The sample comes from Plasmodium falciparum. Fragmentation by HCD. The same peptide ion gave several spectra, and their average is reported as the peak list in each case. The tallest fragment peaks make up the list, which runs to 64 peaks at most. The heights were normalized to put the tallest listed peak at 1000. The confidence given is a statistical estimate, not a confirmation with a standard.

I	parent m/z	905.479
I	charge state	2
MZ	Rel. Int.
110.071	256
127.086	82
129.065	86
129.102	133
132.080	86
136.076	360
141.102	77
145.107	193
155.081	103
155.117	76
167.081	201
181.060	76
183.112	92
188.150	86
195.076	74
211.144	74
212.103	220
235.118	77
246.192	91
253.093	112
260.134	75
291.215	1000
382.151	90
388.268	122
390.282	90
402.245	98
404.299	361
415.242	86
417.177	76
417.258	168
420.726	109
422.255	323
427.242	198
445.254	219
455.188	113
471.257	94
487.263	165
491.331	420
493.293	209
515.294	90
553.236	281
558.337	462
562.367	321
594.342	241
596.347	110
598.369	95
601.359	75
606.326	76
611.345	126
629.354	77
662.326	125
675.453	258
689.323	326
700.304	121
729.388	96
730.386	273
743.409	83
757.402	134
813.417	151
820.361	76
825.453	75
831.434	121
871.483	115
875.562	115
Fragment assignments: 291.215 -> y1 +K[iTRAQ4plex]; 404.299 -> y2 +L; 491.331 -> y3 +S; 562.367 -> y4 +A; 675.453 -> y5 +L; 875.562 -> y7 +SI; 260.134 -> b1 +[iTRAQ4plex]-D; 487.263 -> b3 +LN; 689.323 -> b5 +SD; 820.361 -> b6 +M; 145.107 -> intact tag
Putative peptide: [iTRAQ4plex]-DLNSDMDSILASLK[iTRAQ4plex] (99%)
Modified residues: an iTRAQ 4-plex tag on the N-terminus and an iTRAQ 4-plex tag on K14
Chemical formula: C71[13C]6H132N18[15N]2O27S
Calculated monoisotopic mass: 1808.9434 Da
Bond coverage: 10 of 13
Residues whose order the peaks leave open: L2-N3, S4-D5, S8-I9